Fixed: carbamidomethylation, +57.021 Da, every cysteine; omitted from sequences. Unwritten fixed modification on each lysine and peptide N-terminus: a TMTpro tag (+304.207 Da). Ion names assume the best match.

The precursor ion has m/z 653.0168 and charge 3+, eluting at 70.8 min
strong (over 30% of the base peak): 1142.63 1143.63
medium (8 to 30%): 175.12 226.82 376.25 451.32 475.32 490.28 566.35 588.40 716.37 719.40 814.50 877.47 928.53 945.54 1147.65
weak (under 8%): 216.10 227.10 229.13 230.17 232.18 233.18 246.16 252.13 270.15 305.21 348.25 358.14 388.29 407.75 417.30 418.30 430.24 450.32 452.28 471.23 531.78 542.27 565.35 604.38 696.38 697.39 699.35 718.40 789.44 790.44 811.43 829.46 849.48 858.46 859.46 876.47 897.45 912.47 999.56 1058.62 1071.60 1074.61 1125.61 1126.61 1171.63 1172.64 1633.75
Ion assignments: y1 +K 451.32, y2 +D 566.35, y3 +M 697.39, y4 +N 811.43, y5 +T 912.47, b1 +I 418.30, b2 +W 604.38, b3 +D 719.40, b4 +A 790.44, b5 +S 877.47, y7-H2O^2 531.78, b5-H2O 859.46, a5 849.48, whole tag 305.21
Putative peptide: IWDASPATNMDK
Posterior probability: 99%
Molecular formula: C74[13C]14H139N17[15N]4O26S
Mass error: +0.7 ppm
Intensity explained: 17%
Residues the ladder does not order: P6-A7
Looks chimeric with: AVLPEMIAR [z=2] - y1 175.12, y2 246.16, b2 475.32, y4 490.28, b3 588.40, y6 716.37, b5 814.50, y7 829.46, y8 928.53, b6 945.54, b7 1058.62

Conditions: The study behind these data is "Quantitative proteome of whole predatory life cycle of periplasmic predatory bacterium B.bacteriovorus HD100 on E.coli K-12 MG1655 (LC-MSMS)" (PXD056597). Species sampled: Bdellovibrio bacteriovorus HD100. Sample conditions: strain: HD100 and K-12 MG1655; material: cell pellet; genotype: wild type; medium: Ca/HEPES buffer. Digestion of the proteins employed trypsin. For these measurements the instrument was Orbitrap Fusion Lumos.